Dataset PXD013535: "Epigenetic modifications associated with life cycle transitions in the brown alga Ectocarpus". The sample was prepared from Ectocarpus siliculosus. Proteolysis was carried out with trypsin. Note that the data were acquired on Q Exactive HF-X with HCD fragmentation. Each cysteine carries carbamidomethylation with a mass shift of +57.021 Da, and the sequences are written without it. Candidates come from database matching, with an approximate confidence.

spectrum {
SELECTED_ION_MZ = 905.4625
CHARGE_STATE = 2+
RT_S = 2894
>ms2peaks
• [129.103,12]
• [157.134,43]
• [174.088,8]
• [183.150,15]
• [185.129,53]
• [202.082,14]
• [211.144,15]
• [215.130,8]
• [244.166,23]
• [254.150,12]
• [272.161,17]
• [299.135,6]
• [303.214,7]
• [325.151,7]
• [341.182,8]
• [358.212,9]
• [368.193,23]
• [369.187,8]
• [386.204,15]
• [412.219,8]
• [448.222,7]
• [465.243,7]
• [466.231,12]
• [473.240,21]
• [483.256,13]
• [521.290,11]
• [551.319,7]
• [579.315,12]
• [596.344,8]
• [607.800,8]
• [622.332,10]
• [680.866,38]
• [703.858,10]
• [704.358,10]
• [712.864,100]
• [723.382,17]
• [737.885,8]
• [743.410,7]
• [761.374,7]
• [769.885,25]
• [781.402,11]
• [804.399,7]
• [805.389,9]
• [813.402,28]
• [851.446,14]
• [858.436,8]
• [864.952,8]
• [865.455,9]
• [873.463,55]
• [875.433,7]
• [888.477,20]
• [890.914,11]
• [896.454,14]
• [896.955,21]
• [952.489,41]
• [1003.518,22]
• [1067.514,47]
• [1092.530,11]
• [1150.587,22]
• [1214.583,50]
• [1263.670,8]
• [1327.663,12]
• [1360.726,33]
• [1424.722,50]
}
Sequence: ALSNPLFDTQTTAM[Oxidation]RK
Reliability: 99%
Modifications: oxidation on M14 | Chemical formula: C77H128N22O26S | Monoisotopic mass: 1808.9091 Da | Matched intensity: 90% | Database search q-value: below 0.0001 | Protein: Superoxide dismutase (Esi_0056_0049, D8LPY1) | Organism: Ectocarpus siliculosus | Neutral mass: 1808.910 Da
Fragment ions:
y1-H2O	129.103
a2	157.134
internal-SN-CO	174.088
internal-PL-CO	183.150
b2	185.129
internal-SN	202.082
internal-PL	211.144
a3	244.166
b3-H2O	254.150
b3	272.161
internal-SNP	299.135
y2	303.214
internal-PLF	358.212
b4-H2O	368.193
b4	386.204
internal-LSNP	412.219
b5-H2O	465.243
b5-NH3	466.231
internal-PLFD	473.240
b5	483.256
y4	521.290
b6-NH3	579.315
b6	596.344
y10 2+	607.800
y5	622.332
y12-CH4SO 2+	680.866
y12-H2O 2+	703.858
y12-NH3 2+	704.358
y12 2+	712.864
y6	723.382
y13-CH4SO 2+	737.885
b7	743.410
y13-NH3 2+	761.374
y13 2+	769.885
y14-CH4SO 2+	781.402
y14-H2O 2+	804.399
y14 2+	813.402
y7	851.446
b8	858.436
p-CH4SO 2+	873.463
p-H2O 2+	896.454
p-NH3 2+	896.955
y8	952.489
y9-CH4SO	1003.518
y9	1067.514
y10-CH4SO	1150.587
y10	1214.583
y11-CH4SO	1263.670
y11	1327.663
y12-CH4SO	1360.726
y12	1424.722